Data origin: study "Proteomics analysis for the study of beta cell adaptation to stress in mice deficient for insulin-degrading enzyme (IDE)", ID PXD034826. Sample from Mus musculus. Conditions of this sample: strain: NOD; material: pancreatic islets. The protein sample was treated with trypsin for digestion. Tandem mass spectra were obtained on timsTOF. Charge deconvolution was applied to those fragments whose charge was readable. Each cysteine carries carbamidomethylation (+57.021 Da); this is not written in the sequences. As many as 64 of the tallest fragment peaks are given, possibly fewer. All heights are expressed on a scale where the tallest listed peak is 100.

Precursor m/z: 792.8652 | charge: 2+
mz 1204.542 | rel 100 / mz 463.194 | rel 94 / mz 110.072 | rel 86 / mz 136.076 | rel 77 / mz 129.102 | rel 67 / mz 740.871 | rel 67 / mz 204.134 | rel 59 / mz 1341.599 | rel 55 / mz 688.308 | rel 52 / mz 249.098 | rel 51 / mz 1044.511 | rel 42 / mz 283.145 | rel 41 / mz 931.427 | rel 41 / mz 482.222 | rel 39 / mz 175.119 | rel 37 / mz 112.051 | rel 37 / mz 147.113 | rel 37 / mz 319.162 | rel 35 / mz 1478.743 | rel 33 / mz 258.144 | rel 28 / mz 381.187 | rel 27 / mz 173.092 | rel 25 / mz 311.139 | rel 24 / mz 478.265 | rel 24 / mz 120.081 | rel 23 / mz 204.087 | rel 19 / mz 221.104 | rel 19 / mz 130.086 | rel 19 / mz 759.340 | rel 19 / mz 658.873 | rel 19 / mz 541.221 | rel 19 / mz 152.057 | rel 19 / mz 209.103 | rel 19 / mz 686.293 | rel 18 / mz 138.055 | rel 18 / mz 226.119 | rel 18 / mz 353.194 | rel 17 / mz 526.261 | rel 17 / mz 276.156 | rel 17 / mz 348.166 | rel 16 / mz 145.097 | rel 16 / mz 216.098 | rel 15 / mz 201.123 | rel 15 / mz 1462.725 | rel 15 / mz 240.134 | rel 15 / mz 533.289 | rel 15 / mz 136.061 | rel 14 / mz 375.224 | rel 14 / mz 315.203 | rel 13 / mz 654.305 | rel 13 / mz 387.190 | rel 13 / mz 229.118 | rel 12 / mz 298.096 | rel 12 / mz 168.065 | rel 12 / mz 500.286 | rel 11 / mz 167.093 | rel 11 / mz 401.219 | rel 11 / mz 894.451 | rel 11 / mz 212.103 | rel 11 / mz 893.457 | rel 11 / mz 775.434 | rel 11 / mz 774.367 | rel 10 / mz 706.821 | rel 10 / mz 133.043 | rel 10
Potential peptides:
1) TAAHCLSNYQTYR (confidence 99%)
PTMs: only the fixed ones | Chemical formula: C67H101N21O22S | Calculated monoisotopic mass: 1583.7151 Da | Share of listed intensity explained: 33% | Cleavages seen: 6 of 12 | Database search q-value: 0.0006 | Protein match: Chymotrypsin-like elastase family member 2A (Cela2a, P05208) | Position in protein: 72-84 | Species: Mus musculus | Neutral mass: 1583.716 Da
Peaks accounted for:
- imm. H, 110.072
- imm. C(cam), 133.043
- imm. Y, 136.076
- a2, 145.097
- b2, 173.092
- y1, 175.119
- b3-H2O, 226.119
- a4, 353.194
- b4, 381.187
- b5, 541.221
- b6, 654.305
- y11++, 706.821
- y7, 931.427
- y8, 1044.511
- y9, 1204.542
- y10, 1341.599